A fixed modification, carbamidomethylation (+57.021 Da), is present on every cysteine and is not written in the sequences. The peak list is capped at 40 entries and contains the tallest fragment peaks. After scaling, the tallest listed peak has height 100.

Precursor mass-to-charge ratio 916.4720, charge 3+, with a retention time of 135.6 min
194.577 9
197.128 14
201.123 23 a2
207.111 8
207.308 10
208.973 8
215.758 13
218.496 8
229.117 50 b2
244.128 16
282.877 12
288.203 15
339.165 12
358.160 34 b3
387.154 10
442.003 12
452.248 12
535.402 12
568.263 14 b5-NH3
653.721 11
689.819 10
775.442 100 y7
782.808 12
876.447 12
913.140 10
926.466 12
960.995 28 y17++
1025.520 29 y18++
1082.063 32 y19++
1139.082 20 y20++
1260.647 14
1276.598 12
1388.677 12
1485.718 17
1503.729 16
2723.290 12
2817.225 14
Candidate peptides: {"VEELNLEGLQQRFDVSDPAVFVSR": "very likely"}
Theoretical neutral mass: 2746.3926 Da
Error: +0.6 ppm
Backbone bonds with an ion: 7 of 23
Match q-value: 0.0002
Protein's organism: Sparus aurata
Neutral mass: 2746.394 Da
Residues the ladder does not order: V1-E2, G8-D17, P18-R24

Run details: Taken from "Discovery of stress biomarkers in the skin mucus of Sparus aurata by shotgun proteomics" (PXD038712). The sample derives from Sparus aurata. Conditions of this sample: material: skin mucus; treatment: hypoxia. Peptides were generated by digestion with trypsin. These spectra were measured on Q Exactive.